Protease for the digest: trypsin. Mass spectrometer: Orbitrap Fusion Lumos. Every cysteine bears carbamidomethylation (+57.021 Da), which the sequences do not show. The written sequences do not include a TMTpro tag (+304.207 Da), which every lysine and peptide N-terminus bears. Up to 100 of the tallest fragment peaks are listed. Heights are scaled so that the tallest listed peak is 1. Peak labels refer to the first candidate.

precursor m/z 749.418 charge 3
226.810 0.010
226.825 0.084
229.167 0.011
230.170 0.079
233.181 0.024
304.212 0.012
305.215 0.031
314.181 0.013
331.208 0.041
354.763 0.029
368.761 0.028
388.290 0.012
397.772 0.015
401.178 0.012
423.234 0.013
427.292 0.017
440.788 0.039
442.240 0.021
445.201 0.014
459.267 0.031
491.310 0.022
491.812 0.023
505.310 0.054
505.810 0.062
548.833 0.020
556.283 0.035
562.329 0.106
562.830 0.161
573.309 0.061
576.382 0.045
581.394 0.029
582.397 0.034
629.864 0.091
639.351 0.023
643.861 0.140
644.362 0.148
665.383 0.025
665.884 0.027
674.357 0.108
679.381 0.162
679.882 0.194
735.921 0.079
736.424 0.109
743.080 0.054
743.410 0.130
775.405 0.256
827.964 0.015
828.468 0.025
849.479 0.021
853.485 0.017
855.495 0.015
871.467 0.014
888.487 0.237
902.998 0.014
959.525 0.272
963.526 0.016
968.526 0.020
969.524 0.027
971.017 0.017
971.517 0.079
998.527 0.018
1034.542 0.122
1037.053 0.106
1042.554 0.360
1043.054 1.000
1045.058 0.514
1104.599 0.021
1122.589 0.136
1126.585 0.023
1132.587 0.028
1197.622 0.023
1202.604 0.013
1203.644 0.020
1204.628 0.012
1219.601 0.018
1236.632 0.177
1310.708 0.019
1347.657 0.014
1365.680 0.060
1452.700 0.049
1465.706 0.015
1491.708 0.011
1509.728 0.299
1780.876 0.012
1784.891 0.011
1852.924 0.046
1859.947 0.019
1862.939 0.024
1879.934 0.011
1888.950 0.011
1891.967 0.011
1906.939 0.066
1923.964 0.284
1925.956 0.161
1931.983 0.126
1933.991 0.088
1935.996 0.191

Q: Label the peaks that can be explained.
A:
ion	m/z
y3 +GVR	331.208
y4 +Q	459.267
y5 +N	573.309
y6 +T	674.357
y7 +T	775.405
y8 +L	888.487
y9 +A	959.525
y10 +Y	1122.589
y11 +N	1236.632
y12 +E	1365.680
y13 +S	1452.700
y14 +G	1509.728
b2++ +KG	397.772
b4++ +SE	505.810
b5++ +N	562.830
b6++ +Y	644.362
b7++ +A	679.882
b8++ +L	736.424
y3-NH3	314.181
y4-NH3	442.240
y5-NH3	556.283
y8-NH3	871.467
y11-NH3	1219.601
y12-H2O	1347.657
y14-H2O	1491.708
b10-H2O++	828.468
parent-H2O+++	743.410
internal TNQG	401.178
internal TTNQ	445.201
intact tag	305.215

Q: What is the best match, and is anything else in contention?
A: KGSENYALTTNQGVR (confidence 0.99)

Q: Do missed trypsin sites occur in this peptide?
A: 1 skipped, after K1.

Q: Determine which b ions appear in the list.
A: b2, b4, b5, b6, b7 and b8.